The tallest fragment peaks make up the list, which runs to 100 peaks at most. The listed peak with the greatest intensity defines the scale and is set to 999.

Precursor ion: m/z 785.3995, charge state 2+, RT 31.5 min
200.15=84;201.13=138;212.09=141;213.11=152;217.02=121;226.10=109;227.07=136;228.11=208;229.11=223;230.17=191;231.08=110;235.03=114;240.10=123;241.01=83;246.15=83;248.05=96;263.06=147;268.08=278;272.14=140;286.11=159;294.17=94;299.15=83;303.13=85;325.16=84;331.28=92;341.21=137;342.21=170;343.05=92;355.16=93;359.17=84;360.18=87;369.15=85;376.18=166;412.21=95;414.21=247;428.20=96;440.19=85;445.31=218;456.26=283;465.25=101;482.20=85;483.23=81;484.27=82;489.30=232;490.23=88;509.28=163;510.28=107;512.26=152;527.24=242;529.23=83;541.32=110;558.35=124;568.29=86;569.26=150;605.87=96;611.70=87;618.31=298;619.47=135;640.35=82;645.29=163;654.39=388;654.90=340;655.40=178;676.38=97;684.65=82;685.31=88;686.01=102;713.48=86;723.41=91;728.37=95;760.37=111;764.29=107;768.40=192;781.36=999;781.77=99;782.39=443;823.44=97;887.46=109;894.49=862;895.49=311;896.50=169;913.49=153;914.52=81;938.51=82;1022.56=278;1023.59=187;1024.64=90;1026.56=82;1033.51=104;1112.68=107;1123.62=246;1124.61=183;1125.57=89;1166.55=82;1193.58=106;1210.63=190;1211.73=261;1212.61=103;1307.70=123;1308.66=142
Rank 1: FDPSTKIYEISNR - 0.99
Mods: none
Calculated monoisotopic mass: 1568.7835 Da
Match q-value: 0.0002
Species: Homo sapiens
Residues the ladder does not order: F1-D2, S11-R13
Peak identities: 376.18 y3, 489.30 y4, 618.31 y5, 781.36 y6, 894.49 y7, 1022.56 y8, 1123.62 y9, 1210.63 y10, 605.87 y10^2+, 1307.70 y11, 654.39 y11^2+, 263.06 b2, 360.18 b3, 676.38 b6, 272.14 y2-NH3, 359.17 y3-NH3, 1193.58 y10-NH3, 342.21 b3-H2O, 235.03 a2, 490.23 y4 isotope, 619.47 y5 isotope, 895.49 y7 isotope, 1023.59 y8 isotope, 1124.61 y9 isotope

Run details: This one is from Homo sapiens. Conditions of this sample: strain: HEK293A; material: cells; genotype: co-transfected NTD-RRP1B and CTD-PP1g split TurboID; treatment: biotin labeling; time: 4 h biotin labeling; extract: streptavidin affinity purification, on-bead digestion. Digestion enzyme: trypsin. Note that the data were acquired on LTQ Orbitrap with HCD fragmentation. Fragments were measured at unit resolution, so match them within 0.5 m/z.